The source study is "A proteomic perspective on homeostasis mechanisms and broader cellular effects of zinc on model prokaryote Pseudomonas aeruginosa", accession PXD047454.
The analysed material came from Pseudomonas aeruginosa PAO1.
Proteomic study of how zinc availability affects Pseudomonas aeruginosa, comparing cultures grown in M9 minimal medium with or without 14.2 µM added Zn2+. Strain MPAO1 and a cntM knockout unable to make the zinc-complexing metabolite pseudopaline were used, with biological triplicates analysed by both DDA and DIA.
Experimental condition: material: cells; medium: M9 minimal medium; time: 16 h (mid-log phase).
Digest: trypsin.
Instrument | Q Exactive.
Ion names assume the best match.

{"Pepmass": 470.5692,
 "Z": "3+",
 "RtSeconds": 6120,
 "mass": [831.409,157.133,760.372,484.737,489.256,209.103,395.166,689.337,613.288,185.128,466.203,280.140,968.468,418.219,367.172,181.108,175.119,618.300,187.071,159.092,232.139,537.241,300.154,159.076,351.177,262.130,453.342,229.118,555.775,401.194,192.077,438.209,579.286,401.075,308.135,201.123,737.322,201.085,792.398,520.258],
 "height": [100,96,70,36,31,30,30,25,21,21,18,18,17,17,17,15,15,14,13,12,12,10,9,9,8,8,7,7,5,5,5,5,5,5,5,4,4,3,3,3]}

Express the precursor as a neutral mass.
It comes to 1408.686 Da, via (m/z − 1.00728) × 3.

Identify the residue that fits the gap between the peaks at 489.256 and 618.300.
Difference 129.044, in line with glutamate (E) (residue mass 129.043).

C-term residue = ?
Arginine (R).

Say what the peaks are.
175.119: y1, 232.139: y2, 418.219: y3, 489.256: y4, 618.300: y5, 689.337: y6, 760.372: y7, 831.409: y8, 968.468: y9, 484.737: y9++, 520.258: y10++, 555.775: y11++, 613.288: y12++, 185.128: b2, 300.154: b3, 579.286: b6, 792.398: b9, 401.194: y3-NH3, 157.133: a2, 159.076: int DA-CO, 181.108: int AH-CO, 187.071: int DA, 201.085: int AE, 201.123: int LD-CO, 209.103: int AH, 229.118: int LD, 280.140: int AAH, 351.177: int AAHA, 395.166: int DAAH, 159.092: Imm-W

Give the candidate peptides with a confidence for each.
1. ALDAAHAAAEAWGR	0.99

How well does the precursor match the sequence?
Calculation gives m/z 470.5689, hence an error of +0.7 ppm.

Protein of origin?
NAD+ dependent aldehyde dehydrogenase ExaC (exaC, Q9I2C4), residues 61 to 74.

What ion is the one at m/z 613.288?
The identity of the m/z 613.288 peak is y12++: the last 12 residues (DAAHAAAEAWGR), charge 2+.

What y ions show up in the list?
y1, y2, y3, y4, y5, y6, y7, y8, y9, y10, y11 and y12.